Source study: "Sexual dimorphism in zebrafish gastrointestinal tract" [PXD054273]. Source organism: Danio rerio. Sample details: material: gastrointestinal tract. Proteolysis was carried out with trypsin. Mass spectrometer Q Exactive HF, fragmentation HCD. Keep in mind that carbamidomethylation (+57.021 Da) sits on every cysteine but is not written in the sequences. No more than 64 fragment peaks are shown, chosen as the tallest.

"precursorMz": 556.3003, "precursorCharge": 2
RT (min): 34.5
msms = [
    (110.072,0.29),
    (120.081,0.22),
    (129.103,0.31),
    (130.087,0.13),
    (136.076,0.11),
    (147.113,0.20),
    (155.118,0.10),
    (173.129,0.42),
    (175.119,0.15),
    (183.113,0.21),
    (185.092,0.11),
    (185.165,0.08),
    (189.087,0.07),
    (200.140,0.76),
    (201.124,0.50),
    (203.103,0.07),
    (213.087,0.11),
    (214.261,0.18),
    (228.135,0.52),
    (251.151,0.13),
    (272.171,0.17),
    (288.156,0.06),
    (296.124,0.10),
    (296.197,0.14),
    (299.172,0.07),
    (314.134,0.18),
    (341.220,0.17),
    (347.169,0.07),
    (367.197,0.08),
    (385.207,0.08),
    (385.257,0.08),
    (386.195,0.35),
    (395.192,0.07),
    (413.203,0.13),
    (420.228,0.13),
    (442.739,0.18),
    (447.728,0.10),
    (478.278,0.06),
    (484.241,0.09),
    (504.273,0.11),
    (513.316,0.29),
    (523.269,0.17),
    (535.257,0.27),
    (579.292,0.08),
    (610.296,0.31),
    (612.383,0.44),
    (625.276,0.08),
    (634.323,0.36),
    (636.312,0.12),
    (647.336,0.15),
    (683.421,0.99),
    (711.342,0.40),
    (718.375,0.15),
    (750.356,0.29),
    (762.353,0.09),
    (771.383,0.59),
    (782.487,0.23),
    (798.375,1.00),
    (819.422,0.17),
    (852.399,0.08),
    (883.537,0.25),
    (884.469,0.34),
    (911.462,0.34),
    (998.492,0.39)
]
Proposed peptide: NLLHVDCLK, very strong
Calculated monoisotopic mass: 1110.5856 Da; Mass error: +0.4 ppm; Bond coverage: 7 of 8; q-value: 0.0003; Protein: Mannose-P-dolichol utilization defect 1 protein homolog (mpdu1b, Q6IQH2); Protein positions: 38-46; Termini: one end was not made by the enzyme
What each peak is: 200.140 -> a2, 771.383 -> y6, 228.135 -> b2, 634.323 -> y5, 386.195 -> y6^2, 884.469 -> y7, 129.103 -> y1-18, 110.072 -> imm. H, 535.257 -> y4, 147.113 -> y1, 442.739 -> y7^2, 341.220 -> b3, 130.087 -> y1-17, 420.228 -> y3, 852.399 -> b7, 478.278 -> b4